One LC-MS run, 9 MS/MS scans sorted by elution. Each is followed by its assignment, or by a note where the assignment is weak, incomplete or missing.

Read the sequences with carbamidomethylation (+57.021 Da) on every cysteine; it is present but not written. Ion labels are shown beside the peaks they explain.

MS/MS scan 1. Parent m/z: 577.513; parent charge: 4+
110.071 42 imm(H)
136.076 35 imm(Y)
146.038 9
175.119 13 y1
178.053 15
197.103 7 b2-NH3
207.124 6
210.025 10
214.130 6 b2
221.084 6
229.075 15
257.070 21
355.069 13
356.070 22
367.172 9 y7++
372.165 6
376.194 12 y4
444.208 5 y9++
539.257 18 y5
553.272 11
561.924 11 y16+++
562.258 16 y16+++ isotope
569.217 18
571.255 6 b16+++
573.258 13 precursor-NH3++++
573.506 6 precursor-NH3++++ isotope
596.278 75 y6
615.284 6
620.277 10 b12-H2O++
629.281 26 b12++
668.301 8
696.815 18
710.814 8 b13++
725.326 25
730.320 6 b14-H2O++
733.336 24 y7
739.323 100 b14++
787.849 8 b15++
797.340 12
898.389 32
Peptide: GRHESGSRQ[+0.9840]SSSYGPHGYGSGR [likely, 75%]

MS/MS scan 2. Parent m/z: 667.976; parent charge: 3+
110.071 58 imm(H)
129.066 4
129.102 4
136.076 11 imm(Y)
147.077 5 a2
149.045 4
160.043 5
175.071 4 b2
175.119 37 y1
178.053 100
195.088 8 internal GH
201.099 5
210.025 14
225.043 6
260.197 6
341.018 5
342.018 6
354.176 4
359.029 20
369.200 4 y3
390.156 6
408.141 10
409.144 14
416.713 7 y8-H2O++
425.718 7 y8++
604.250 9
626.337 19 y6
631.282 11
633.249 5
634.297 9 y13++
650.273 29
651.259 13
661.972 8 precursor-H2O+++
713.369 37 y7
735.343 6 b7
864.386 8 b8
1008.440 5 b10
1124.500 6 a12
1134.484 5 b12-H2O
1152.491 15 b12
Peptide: SSSRGPYESGSGHSSGLGHR [very likely, 90%]
Modified residues: none | Elemental formula: C80H124N30O31 | Calculated mass: 2000.9049 Da | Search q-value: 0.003 | Peptide ends: one end was not made by the enzyme

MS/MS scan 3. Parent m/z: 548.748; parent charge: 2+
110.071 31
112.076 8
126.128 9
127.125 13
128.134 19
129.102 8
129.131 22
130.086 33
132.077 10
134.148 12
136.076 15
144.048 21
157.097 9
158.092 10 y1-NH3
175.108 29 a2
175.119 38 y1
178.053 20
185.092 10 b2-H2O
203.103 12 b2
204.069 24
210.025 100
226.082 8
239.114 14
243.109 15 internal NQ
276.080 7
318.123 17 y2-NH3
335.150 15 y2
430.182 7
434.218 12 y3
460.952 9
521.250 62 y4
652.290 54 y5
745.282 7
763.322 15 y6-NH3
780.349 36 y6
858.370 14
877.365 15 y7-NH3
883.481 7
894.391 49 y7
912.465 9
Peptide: TTNQMSVCR [near certain, 99%]
Modified residues: only the fixed ones | Elemental formula: C41H73N15O16S2 | Calculated mass: 1095.4801 Da | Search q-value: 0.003 | Peptide ends: one end was not made by the enzyme

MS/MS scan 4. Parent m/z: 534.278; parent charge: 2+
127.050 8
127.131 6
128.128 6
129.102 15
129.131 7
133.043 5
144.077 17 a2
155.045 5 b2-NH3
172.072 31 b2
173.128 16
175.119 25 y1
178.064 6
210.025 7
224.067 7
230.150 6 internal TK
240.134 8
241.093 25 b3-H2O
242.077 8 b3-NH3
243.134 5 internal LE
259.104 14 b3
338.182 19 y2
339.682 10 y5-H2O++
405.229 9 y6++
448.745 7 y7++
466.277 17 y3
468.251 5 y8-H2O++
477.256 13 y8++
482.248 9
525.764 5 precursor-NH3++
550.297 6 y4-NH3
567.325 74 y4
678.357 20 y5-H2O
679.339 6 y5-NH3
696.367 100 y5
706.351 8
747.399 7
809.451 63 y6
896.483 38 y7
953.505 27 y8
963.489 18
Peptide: NGSLETKYR [near certain, 99%]
Modified residues: none | Elemental formula: C45H74N14O16 | Calculated mass: 1066.5407 Da | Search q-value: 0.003 | Peptide ends: one end was not made by the enzyme

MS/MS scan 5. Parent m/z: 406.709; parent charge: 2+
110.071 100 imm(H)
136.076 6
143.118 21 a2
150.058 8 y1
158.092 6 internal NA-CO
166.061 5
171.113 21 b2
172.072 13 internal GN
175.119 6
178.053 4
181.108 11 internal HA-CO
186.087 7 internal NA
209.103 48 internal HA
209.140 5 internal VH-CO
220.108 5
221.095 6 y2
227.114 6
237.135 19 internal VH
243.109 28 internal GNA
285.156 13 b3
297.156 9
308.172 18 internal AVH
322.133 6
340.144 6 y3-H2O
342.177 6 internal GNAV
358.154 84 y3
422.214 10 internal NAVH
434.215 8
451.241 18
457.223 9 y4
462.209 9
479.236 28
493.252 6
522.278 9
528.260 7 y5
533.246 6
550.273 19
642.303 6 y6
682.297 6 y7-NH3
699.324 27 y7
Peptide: LGNAVHAM [near certain, 99%]
Modified residues: none | Elemental formula: C34H57N11O10S | Calculated mass: 811.4011 Da | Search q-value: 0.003 | Peptide ends: one end was not made by the enzyme

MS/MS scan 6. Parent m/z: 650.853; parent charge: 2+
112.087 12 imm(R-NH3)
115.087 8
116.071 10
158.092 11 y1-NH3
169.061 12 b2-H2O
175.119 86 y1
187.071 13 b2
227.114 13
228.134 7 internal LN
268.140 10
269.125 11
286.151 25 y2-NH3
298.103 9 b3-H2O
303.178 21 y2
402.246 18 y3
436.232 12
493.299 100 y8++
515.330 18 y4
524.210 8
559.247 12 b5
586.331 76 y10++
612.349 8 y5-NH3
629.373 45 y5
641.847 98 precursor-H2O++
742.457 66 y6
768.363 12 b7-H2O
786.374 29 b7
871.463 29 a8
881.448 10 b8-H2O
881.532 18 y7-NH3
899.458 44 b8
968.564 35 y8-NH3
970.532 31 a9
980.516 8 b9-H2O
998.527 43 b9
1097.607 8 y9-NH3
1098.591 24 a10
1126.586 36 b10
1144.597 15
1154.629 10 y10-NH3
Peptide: EGESRLNLVQR [near certain, 99%]
Modified residues: none | Elemental formula: C53H93N19O19 | Calculated mass: 1299.6895 Da | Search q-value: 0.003 | Peptide ends: one end was not made by the enzyme

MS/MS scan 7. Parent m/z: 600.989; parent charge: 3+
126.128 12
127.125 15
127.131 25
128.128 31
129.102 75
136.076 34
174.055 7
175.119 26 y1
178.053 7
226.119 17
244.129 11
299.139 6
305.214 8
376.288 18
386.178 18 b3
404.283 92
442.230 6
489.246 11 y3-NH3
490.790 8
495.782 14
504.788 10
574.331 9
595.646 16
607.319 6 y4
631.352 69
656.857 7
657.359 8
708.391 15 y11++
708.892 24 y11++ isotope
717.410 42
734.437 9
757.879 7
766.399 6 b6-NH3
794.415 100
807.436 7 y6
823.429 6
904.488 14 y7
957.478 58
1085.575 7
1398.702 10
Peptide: RNDLRQNPSITW[+31.9898]IR [toss-up, 40%]

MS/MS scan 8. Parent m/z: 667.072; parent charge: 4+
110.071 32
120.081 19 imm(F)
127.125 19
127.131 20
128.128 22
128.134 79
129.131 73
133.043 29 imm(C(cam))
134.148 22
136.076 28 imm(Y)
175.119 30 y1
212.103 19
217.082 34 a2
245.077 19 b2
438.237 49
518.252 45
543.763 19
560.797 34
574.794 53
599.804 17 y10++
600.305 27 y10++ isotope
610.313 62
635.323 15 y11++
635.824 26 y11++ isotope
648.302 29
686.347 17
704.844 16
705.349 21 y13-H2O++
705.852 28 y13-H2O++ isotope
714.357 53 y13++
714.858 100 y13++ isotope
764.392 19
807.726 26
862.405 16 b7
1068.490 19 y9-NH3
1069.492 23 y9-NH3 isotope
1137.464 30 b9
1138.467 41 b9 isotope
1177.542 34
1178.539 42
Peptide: DENYRALCDVGTAISCSRVFSSR via the M+2 peak [very likely, 90%]
Modified residues: only the fixed ones | Elemental formula: C109H175N35O39S2 | Calculated mass: 2662.2228 Da

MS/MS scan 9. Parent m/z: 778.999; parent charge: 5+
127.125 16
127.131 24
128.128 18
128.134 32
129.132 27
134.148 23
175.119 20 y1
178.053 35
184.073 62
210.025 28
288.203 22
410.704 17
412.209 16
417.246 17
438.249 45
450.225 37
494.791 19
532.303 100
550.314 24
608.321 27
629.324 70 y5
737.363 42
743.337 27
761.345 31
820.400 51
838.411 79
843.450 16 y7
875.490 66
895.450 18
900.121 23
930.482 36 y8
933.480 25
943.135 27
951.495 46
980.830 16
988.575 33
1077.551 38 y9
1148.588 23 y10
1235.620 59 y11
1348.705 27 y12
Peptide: FSPLTANLM[+15.9949]NLLAEN[+0.9840]GRLGNTQGIISAFSTIMSVHR [long shot, 30%]; or FSPLTANLM[+15.9949]N[+0.9840]LLAENGRLGNTQGIISAFSTIMSVHR [long shot, 10%]; or FSPLTAN[+0.9840]LM[+15.9949]NLLAENGRLGNTQGIISAFSTIMSVHR [long shot, 10%]; or FSPLTANLM[+15.9949]NLLAENGRLGN[+0.9840]TQGIISAFSTIMSVHR [long shot, 5%]

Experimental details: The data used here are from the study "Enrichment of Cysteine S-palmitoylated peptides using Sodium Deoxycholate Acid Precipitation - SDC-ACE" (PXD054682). The study's record names Acyrthosiphon pisum and Mus musculus. Recorded for this sample: material: tissue membrane protein fraction (pooled TMT mix of six tissues); tmt channels: kidney, heart, brain, liver, brown adipose tissue, white adipose tissue (2 replicates each), tissue mixture; extract: SDC-ACE enriched de-palmitoylated peptides; method: TMTpro labelling, high pH RP fractionation, Orbitrap Exploris 480, HCD; fraction: high pH fraction 02. Protein cleavage by trypsin. Peptides were fragmented with HCD.